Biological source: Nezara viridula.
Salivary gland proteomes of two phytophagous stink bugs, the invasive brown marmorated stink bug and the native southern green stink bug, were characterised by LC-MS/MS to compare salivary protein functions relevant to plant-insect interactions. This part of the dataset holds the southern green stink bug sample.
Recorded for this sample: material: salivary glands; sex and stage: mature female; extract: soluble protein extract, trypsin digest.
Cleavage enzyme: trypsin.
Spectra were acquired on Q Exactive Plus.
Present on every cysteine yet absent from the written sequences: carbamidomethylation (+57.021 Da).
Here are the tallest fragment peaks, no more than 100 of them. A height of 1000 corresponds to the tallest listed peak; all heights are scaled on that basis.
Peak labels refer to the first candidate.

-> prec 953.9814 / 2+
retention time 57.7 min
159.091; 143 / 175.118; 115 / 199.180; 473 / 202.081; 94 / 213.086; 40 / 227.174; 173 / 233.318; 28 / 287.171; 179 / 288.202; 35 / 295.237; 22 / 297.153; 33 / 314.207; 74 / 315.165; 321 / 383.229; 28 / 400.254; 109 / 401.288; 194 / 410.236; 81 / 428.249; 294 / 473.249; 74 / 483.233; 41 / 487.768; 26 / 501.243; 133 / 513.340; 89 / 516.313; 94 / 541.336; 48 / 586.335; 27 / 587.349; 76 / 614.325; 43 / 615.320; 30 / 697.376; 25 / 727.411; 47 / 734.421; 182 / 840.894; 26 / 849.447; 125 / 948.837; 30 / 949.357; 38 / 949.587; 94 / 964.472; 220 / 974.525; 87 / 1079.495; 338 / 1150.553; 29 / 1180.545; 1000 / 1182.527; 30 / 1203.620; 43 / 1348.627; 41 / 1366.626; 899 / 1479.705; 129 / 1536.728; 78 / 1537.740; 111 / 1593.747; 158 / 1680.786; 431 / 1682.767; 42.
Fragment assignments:
- 159.091: imm(W)
- 175.118: y1
- 199.180: a2
- 202.081: int. SGG
- 227.174: b2
- 288.202: y2
- 314.207: b3
- 315.165: int. ISGG
- 400.254: a5
- 401.288: y3
- 410.236: b5-18
- 428.249: b5
- 513.340: a6
- 516.313: y4
- 541.336: b6
- 587.349: y5
- 727.411: b7
- 734.421: y6
- 840.894: y15(2+)
- 849.447: y7
- 964.472: y8
- 1079.495: y9
- 1180.545: y10
- 1348.627: y11-18
- 1366.626: y11
- 1479.705: y12
- 1536.728: y13
- 1537.740: y13 M+1
- 1593.747: y14
- 1680.786: y15
Candidate peptides: {"IISGGLWTDDDFADLIR": "confident, 99%"}
Monoisotopic mass: 1905.9472 Da
Cleavages seen: 15 of 16
Neutral mass: 1905.948 Da
Order taken from the database: none